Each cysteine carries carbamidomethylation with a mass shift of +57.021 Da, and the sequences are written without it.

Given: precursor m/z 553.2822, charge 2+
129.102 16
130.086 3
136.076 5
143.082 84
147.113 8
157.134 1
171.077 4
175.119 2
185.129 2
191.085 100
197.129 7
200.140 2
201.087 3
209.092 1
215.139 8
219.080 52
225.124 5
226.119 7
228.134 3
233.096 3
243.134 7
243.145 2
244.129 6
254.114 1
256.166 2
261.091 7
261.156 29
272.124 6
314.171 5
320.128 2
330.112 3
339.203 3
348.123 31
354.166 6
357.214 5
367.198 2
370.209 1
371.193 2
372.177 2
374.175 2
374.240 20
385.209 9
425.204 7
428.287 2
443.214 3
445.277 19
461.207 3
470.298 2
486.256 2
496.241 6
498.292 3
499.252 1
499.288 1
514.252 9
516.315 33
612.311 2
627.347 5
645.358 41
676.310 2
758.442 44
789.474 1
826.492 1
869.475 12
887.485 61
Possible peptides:
* SMELEAALNK: 0.99
Modifications: none; Calculated monoisotopic mass: 1104.5485 Da; Error: +1.2 ppm; Cleavages seen: 8 of 9; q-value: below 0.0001; Organism: Sulfurospirillum multivorans; Neutral mass: 1104.550 Da
Ion assignments:
129.102 → y1-H2O+
130.086 → y1-NH3+
143.082 → int. AA
147.113 → y1+
157.134 → int. AL-CO
185.129 → int. AL
191.085 → a2+
200.140 → int. LN-CO
201.087 → int. EA
215.139 → int. EL-CO
219.080 → b2+
225.124 → int. EL-H2O
228.134 → int. LN
233.096 → int. ME-CO
243.134 → int. EL
243.145 → y2-H2O+
244.129 → y2-NH3+
254.114 → int. EAA-H2O
256.166 → int. AAL
261.091 → int. ME
261.156 → y2+
272.124 → int. EAA
314.171 → int. LEA
320.128 → a3+
330.112 → b3-H2O+
348.123 → b3+
354.166 → int. ELE-H2O
357.214 → y3-NH3+
370.209 → int. AALN
372.177 → int. ELE
374.175 → int. MEL
374.240 → y3+
385.209 → int. LEAA
443.214 → int. ELEA
445.277 → y4+
461.207 → b4+
499.288 → y5-NH3+
516.315 → y5+
627.347 → y6-H2O+
645.358 → y6+
758.442 → y7+
869.475 → y8-H2O+
887.485 → y8+

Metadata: The study's record names Sulfurospirillum multivorans and Sulfurospirillum cavolei NBRC 109482. Experimental condition: material: cells; extract: crude extract, short SDS gel cleanup. Digest: trypsin. The spectra come from Orbitrap Fusion, and fragmentation was by HCD.